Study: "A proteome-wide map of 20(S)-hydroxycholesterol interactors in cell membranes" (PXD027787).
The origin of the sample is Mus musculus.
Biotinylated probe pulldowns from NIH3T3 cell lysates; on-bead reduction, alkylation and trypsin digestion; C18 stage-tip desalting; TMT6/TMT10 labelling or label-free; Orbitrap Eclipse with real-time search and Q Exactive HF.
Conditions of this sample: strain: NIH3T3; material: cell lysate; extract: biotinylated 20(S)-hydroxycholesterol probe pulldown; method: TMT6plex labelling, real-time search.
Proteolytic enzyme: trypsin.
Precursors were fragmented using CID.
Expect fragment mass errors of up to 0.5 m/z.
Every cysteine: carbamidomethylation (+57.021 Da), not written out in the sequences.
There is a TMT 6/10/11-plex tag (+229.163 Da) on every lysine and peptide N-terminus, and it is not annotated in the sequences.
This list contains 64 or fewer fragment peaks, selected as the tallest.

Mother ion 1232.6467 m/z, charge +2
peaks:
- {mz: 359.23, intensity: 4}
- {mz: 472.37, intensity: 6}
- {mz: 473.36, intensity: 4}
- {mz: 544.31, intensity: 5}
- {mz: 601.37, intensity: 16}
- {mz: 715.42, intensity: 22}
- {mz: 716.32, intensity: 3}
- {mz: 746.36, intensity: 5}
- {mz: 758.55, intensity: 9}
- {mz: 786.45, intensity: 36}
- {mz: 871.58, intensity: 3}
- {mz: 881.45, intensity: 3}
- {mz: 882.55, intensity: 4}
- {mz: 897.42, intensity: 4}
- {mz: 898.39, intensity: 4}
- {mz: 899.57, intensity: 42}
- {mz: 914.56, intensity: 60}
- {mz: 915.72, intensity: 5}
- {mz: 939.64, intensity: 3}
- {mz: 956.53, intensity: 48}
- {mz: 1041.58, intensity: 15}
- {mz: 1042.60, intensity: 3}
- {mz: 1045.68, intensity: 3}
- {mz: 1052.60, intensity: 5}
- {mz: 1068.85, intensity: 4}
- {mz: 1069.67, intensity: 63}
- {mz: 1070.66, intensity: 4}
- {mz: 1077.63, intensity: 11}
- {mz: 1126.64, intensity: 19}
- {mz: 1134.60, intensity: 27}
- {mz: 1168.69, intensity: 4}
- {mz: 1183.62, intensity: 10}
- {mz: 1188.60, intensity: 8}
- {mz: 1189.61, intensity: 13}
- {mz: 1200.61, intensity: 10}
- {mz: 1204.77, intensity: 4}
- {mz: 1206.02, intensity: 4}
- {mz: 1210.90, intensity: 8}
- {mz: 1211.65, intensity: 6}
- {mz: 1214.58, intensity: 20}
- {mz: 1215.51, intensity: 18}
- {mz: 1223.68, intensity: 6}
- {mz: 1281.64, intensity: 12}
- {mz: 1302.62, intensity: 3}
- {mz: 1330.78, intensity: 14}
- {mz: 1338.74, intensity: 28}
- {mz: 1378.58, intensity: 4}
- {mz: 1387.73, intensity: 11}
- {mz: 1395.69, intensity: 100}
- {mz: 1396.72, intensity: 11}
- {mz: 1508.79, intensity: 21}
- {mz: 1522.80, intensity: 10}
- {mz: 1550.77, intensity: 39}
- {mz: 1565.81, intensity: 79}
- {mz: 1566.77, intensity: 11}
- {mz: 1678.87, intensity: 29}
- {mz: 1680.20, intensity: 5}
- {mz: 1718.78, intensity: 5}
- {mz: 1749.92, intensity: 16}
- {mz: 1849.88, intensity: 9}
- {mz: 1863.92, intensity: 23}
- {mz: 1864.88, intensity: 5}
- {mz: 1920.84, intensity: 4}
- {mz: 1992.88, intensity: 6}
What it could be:
1) ELENALGIGGFGYPAMAAINAR (99%)
Mods: only the fixed ones; Calculated monoisotopic mass: 2463.2783 Da; Mass error: +0.2 ppm; Intensity explained: 87%; Bonds covered: 16 of 21; Neutral mass: 2463.279 Da; Specificity: one end was not made by the enzyme; Order not shown by the fragments: P14-A15, A18-R22
Peak annotations: 544.31 y5 | 746.36 y7 | 914.56 y9 | 1077.63 y10 | 1134.60 y11 | 1281.64 y12 | 1338.74 y13 | 1395.69 y14 | 1508.79 y15 | 1565.81 y16 | 1678.87 y17 | 1749.92 y18 | 1863.92 y19 | 1992.88 y20 | 359.23 b1 | 472.37 b2 | 601.37 b3 | 715.42 b4 | 786.45 b5 | 899.57 b6 | 956.53 b7 | 1069.67 b8 | 1126.64 b9 | 1183.62 b10 | 1330.78 b11 | 1387.73 b12 | 1550.77 b13 | 1718.78 b15 | 1849.88 b16 | 897.42 y9-17 | 881.45 b6-18 | 882.55 b6-17 | 939.64 b7-17 | 1052.60 b8-17 | 758.55 a5 | 871.58 a6 | 1041.58 a8 | 1522.80 a13 | 1223.68 parent-18^2 | 716.32 b4+i | 915.72 y9+i | 1070.66 b8+i | 1396.72 y14+i | 1566.77 y16+i | 1864.88 y19+i